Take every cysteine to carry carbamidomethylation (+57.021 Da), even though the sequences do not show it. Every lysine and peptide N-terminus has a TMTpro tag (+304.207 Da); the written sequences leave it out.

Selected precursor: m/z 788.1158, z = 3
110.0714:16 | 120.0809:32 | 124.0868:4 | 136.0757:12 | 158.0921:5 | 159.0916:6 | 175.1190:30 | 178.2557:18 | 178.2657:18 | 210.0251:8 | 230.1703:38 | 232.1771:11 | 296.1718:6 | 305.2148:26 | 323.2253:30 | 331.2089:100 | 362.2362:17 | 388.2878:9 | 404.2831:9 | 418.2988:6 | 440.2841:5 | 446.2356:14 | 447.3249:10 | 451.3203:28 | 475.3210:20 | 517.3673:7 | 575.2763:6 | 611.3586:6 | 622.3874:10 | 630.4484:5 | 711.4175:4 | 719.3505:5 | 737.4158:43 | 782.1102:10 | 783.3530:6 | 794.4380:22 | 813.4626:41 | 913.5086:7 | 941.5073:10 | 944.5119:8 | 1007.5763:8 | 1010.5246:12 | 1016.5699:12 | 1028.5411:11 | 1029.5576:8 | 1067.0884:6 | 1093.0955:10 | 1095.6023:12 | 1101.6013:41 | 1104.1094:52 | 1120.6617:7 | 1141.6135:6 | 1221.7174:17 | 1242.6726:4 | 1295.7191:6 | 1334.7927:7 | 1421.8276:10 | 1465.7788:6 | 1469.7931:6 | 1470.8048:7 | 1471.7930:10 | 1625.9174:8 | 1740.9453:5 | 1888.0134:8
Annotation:
y(1) 175.1190
y(3) 331.2089
y(4) 446.2356
y(5) 575.2763
y(6) 1007.5763
y(7) 1120.6617
y(8) 1221.7174
y(8)(2+) 611.3586
y(9) 1334.7927
y(10) 1421.8276
y(10)(2+) 711.4175
y(12) 1625.9174
y(12)(2+) 813.4626
y(13) 1740.9453
y(14) 1888.0134
y(14)(2+) 944.5119
b(1) 362.2362
b(2) 475.3210
b(3) 622.3874
b(4) 737.4158
b(5) 794.4380
b(6) 941.5073
b(7) 1028.5411
b(8) 1141.6135
b(9) 1242.6726
b(13)(2+) 1016.5699
y(1)-17 158.0921
b(7)-18 1010.5246
a(2) 447.3249
a(6) 913.5086
prec-18(3+) 782.1102
F immonium 120.0809
whole tag 305.2148
Peptide: GIFN[Deamidated]GFSITLKEDGVR
Match confidence: 99%
PTMs: deamidation on N4 | Chemical formula: C95[13C]14H174N22[15N]4O31 | Theoretical neutral mass: 2361.3189 Da | Precursor error: +2.8 ppm | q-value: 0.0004 | Source protein: Solute carrier family 25 member 3 (Slc25a3, Q8VEM8) | Position in protein: 97-112 | Taxon: Mus musculus | Neutral mass: 2361.326 Da

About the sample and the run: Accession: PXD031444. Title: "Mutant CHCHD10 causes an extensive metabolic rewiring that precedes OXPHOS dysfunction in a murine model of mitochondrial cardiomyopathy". Origin (species): Mus musculus. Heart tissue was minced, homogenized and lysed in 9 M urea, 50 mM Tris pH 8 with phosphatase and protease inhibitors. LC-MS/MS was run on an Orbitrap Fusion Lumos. The sample: material: heart. The protease used was trypsin. Fragmentation was carried out by HCD, with Orbitrap Fusion Lumos as the instrument.